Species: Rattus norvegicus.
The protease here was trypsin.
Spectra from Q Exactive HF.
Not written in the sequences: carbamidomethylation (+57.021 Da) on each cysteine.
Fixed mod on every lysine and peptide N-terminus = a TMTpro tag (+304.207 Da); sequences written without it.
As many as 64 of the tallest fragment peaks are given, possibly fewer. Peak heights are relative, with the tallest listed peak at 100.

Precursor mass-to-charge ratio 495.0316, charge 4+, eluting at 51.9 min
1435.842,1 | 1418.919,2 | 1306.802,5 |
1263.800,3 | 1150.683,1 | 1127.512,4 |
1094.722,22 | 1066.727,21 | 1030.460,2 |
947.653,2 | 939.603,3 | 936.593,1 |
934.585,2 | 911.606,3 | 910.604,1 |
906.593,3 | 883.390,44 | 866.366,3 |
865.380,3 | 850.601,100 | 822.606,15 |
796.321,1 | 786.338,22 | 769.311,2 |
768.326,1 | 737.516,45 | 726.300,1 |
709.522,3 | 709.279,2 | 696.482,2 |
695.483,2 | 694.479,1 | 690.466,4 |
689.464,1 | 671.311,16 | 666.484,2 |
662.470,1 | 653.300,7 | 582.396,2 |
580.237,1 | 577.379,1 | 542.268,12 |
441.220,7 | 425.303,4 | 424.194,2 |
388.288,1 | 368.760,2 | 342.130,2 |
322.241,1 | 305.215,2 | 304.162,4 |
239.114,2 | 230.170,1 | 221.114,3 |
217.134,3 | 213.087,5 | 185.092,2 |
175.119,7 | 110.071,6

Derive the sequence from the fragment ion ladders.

With a charge of 4+, the precursor at m/z 495.0316 amounts to 1976.097 Da as a neutral molecule.

Series: y; read from: C-terminus; start: water plus a proton (19.018):
y1 175.119: +156.101 = R
y2 304.162: +129.043 = E
y3 441.220: +137.058 = H
y4 542.268: +101.048 = T
y5 671.311: +129.043 = E
y6 786.338: +115.027 = D
y7 883.390: +97.052 = P
y8 1030.460: +147.070 = F
y9 1127.512: +97.052 = P
From: last y ion; to: whole peptide (MH+); difference: 849.59 = a gap, perhaps K(+304.21) + L/I, after taking off the terminal +304.21

b series read N-terminus first; origin at a proton (1.007):
b1 737.516: +736.509 = K(+304.21) with the terminal +304.21
b2 850.601: +113.085 = L/I
b3 947.653: +97.052 = P
b4 1094.722: +147.069 = F
b6 1306.802: +212.080 = a gap, perhaps D + P
b7 1435.842: +129.040 = E

Peptide: KLPFPDETHER | calculated mass: 1976.098 Da. The steps do not tell L from I, so the letters chosen there are not shown by the ladders.

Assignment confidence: 0.99
Fragment annotation: 175.119 y_1, 304.162 y_2, 441.220 y_3, 221.114 y_3++, 542.268 y_4, 671.311 y_5, 786.338 y_6, 883.390 y_7, 1030.460 y_8, 1127.512 y_9, 737.516 b_1, 850.601 b_2, 947.653 b_3, 1094.722 b_4, 1306.802 b_6, 1435.842 b_7, 424.194 y_3-NH3, 653.300 y_5-H2O, 768.326 y_6-H2O, 769.311 y_6-NH3, 865.380 y_7-H2O, 866.366 y_7-NH3, 709.522 a_1, 822.606 a_2, 1066.727 a_4, 185.092 int(PD-CO), 213.087 int(PD), 239.114 int(TH), 342.130 int(PDE), 580.237 int(PDETH), 709.279 int(PDETHE), 110.071 Imm-H, 305.215 cleaved tag